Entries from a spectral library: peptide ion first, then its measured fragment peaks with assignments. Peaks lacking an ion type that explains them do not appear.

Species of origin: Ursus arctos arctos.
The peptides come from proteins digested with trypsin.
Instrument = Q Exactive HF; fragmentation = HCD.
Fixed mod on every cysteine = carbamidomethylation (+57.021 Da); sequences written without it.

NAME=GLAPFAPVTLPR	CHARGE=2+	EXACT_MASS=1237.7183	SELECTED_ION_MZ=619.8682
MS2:
86.0971/11 (L/I immonium)
120.0812/10 (F immonium)
141.1026/4 (internal-AP-CO)
143.1182/17 (a2+)
169.0977/5 (internal-AP)
169.1334/3 (internal-PV-CO)
171.1132/28 (b2+)
173.1289/3 (internal-VT-CO)
175.1192/4 (y1+)
187.1447/2 (internal-TL-CO)
197.1290/5 (internal-PV)
201.1240/1 (internal-VT)
215.1401/2 (internal-TL)
217.1341/32 (internal-PF-CO)
242.1502/6 (b3+)
245.1288/35 (internal-PF)
255.1453/4 (y2-NH3+)
272.1724/6 (y2+)
298.1757/2 (internal-PVT)
316.1660/30 (internal-APF)
341.7165/9 (y6++)
377.2350/3 (y7++)
385.2560/2 (y3+)
387.2015/4 (internal-APFA)
411.2636/1 (internal-PVTL)
486.3070/7 (y4+)
499.2964/10 (y9++)
512.2896/2 (internal-PFAPV)
529.3151/3 (a6+)
557.3129/2 (b6+)
585.3732/5 (y5+)
664.4090/3 (y6-H2O+)
682.4259/100 (y6+)
753.4636/45 (y7+)
900.5320/24 (y8+)
997.5851/36 (y9+)
1068.6213/3 (y10+)
Probability correct: 0.99

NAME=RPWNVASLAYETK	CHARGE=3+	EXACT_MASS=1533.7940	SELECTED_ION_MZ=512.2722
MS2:
129.1024/20 (y1-H2O+)
130.0864/8 (y1-NH3+)
136.0757/16 (Y immonium)
147.1128/12 (y1+)
159.0917/3 (W immonium)
173.1287/15 (internal-SL-CO)
185.1283/3 (internal-LA)
201.1234/10 (internal-SL)
207.1128/9 (internal-AY-CO)
230.1503/6 (y2-H2O+)
235.1076/8 (internal-AY)
248.1605/31 (y2+)
254.1616/16 (b2+)
272.1611/12 (internal-ASL)
277.6451/6 (b4++)
293.1132/7 (internal-YE)
301.1297/3 (internal-WN)
327.1787/5 (b5++)
359.1930/17 (y3-H2O+)
364.1506/5 (internal-AYE)
377.2032/10 (y3+)
394.1598/3 (internal-YET)
397.2090/4 (b7-H2O++)
406.2156/3 (b7++)
435.2247/3 (internal-SLAY)
440.2427/7 (b3+)
522.2595/3 (y4-H2O+)
526.2888/9 (a4+)
537.2557/3 (b4-NH3+)
540.2668/26 (y4+)
554.2836/100 (b4+)
593.2889/3 (y5-H2O+)
611.3041/39 (y5+)
625.3575/33 (a5+)
653.3525/45 (b5+)
696.3961/8 (a6+)
724.3890/24 (b6+)
783.4260/4 (a7+)
793.4114/21 (b7-H2O+)
811.4206/50 (b7+)
864.4465/4 (y8-H2O+)
882.4581/11 (y8+)
Probability correct: 0.99

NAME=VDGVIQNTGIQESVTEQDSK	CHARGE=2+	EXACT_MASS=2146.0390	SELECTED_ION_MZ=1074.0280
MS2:
213.1596/8 (internal-VI)
234.1450/36 (y2+)
242.1497/19 (internal-IQ)
244.1291/16 (a3+)
272.1244/97 (b3+)
343.1979/52 (a4+)
349.1726/26 (y3+)
353.1820/9 (b4-H2O+)
371.1928/35 (b4+)
385.2083/55 (internal-DGVI)
456.2818/33 (a5+)
459.2192/10 (y4-H2O+)
460.2056/16 (y4-NH3+)
474.1844/7 (internal-TEQD)
477.2310/36 (y4+)
484.2775/20 (b5+)
588.2635/10 (y5-H2O+)
606.2739/37 (y5+)
612.3353/18 (b6+)
707.3214/100 (y6+)
709.3517/8 (b7-NH3+)
726.3785/14 (b7+)
806.3886/28 (y7+)
809.4135/7 (b8-H2O+)
810.3979/9 (b8-NH3+)
823.3834/10 (y15-H2O++)
827.4258/9 (b8+)
867.4247/8 (b9-NH3+)
884.4507/8 (b9+)
893.4218/65 (y8+)
980.5120/8 (b10-NH3+)
997.5316/12 (b10+)
1004.4520/10 (y9-H2O+)
1022.4642/48 (y9+)
1065.5137/7 (precursor-NH3++)
1132.5083/14 (y10-H2O+)
1133.4988/42 (y10-NH3+)
1150.5242/59 (y10+)
1263.6069/20 (y11+)
1302.6107/8 (y12-H2O+)
1320.6290/85 (y12+)
1403.6740/7 (y13-H2O+)
1421.6763/62 (y13+)
1517.7168/13 (y14-H2O+)
1518.6992/22 (y14-NH3+)
1535.7214/73 (y14+)
1645.7686/14 (y15-H2O+)
1646.7532/57 (y15-NH3+)
1663.7780/38 (y15+)
1776.8687/27 (y16+)
Probability correct: 0.99